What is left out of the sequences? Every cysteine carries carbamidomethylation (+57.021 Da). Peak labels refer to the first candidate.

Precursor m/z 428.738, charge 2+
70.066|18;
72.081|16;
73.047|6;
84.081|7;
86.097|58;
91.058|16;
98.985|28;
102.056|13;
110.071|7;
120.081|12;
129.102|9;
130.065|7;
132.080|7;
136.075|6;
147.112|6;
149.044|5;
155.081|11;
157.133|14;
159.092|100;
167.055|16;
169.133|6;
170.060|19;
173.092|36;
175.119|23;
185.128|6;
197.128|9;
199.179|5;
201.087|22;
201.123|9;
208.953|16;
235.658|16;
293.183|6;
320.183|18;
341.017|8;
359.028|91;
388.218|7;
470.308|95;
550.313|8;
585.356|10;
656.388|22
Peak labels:
* 175.119 = y1 +R
* 470.308 = y4 +PVV
* 235.658 = y4²⁺
* 656.388 = y5 +W
* 201.087 = b2 +AE
* 320.183 = y5-NH3²⁺
* 173.092 = a2
* 169.133 = int(PV-CO)
* 197.128 = int(PV)
* 70.066 = imm. P
* 72.081 = imm. V
* 102.056 = imm. E
* 159.092 = imm. W
Candidate: AEWPVVR (0.65)
Measured neutral mass: 855.461 Da

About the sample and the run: The sample originates from Frankia alni. Proteogenomic comparison of the nitrogen-fixing actinobacterium Frankia alni in symbiosis (Alnus glutinosa root nodules, 21 days after inoculation) with nitrogen-replete pure cultures grown on propionate and ammonium. Proteins were quantified by spectral counting to find those more or less abundant in nodules. Experimental condition: strain: ACN14a. Protein cleavage by trypsin. Spectrometer: Q Exactive HF.